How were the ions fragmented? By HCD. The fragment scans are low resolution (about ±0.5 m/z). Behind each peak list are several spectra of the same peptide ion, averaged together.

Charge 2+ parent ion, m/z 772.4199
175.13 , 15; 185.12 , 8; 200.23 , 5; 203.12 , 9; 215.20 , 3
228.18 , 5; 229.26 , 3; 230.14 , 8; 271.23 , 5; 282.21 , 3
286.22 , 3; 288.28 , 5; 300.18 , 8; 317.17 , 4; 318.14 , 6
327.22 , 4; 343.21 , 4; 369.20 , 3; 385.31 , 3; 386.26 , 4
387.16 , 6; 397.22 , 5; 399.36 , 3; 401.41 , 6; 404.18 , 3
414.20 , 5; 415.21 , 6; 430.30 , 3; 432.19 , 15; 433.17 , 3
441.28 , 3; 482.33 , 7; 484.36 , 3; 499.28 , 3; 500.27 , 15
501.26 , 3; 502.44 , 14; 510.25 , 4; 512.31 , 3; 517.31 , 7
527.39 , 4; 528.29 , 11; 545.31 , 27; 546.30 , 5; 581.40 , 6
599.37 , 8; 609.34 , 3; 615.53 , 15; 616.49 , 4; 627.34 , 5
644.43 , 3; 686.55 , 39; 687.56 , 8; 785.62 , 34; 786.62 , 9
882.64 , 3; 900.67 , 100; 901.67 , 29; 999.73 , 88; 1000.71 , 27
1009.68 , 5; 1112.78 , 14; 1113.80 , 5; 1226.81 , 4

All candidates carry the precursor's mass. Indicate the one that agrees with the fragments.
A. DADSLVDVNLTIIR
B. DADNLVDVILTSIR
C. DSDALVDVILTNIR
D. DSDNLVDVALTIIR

Best fit: D
Compare the matched b and y ions: 6 for A, 3 for B, 8 for C and 17 for D.

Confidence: 99%
Fragment annotation: 900.67 = y8, 999.73 = y9, 686.55 = y6, 785.62 = y7, 901.67 = y8 M+1, 1000.71 = y9 M+1, 545.31 = b5, 175.13 = a2 or y1, 615.53 = y5, 432.19 = b4, 500.27 = y9^2+, 502.44 = y4, 1112.78 = y10, 528.29 = b5-NH3, 786.62 = y7 M+1, 203.12 = b2, 687.56 = y6 M+1, 185.12 = b2-H2O, 300.18 = b3-H2O, 517.31 = a5, 401.41 = y3, 318.14 = b3, 415.21 = b4-NH3, 288.28 = y2, 271.23 = y2-NH3, 546.30 = b5 M+1, 414.20 = b4-H2O, 627.34 = b6-NH3, 1113.80 = y10 M+1, 1226.81 = y11, 527.39 = b5-H2O, 644.43 = b6, 433.17 = b4 M+1, 484.36 = y4-H2O, 882.64 = y8-H2O, 404.18 = a4